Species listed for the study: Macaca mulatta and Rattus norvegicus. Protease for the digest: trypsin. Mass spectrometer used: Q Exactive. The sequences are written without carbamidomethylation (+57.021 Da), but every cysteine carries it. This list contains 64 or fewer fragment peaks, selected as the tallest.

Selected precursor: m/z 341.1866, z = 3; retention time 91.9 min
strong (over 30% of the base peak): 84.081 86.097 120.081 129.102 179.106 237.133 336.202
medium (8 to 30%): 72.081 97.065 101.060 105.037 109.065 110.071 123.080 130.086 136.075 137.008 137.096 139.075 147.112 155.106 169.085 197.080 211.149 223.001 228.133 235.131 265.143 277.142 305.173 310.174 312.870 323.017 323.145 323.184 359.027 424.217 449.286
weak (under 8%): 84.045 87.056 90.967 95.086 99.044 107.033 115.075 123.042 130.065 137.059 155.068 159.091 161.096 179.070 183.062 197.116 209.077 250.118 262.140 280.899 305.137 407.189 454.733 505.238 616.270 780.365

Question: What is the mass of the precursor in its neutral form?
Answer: The neutral mass is 1020.538 Da, from (m/z − 1.00728) × 3.

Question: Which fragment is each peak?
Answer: imm(F) at 120.081, imm(K-NH3) at 84.081, imm(L/I) at 86.097, y1-H2O at 129.102, y1 at 147.112, y1-NH3 at 130.086, y5-NH3 at 616.270, imm(Q-NH3) at 84.045, y6 at 780.365, y2 at 262.140, y4 at 505.238, imm(W) at 159.091, y7++ at 454.733

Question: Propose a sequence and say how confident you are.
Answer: LKFQGWDK (98%)

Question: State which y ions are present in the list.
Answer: y1, y2, y4, y6 and y7.

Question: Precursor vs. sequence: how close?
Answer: The theoretical m/z is 341.1870, which gives an error of -1.3 ppm.

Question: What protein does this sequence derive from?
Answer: Receptor-type tyrosine-protein phosphatase zeta (PTPRZ1, F7DJJ9, Macaca mulatta), residues 80 to 87 (not unique: other genes encoding it, 1).

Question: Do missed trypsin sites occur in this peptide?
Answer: The count is 1, after K2.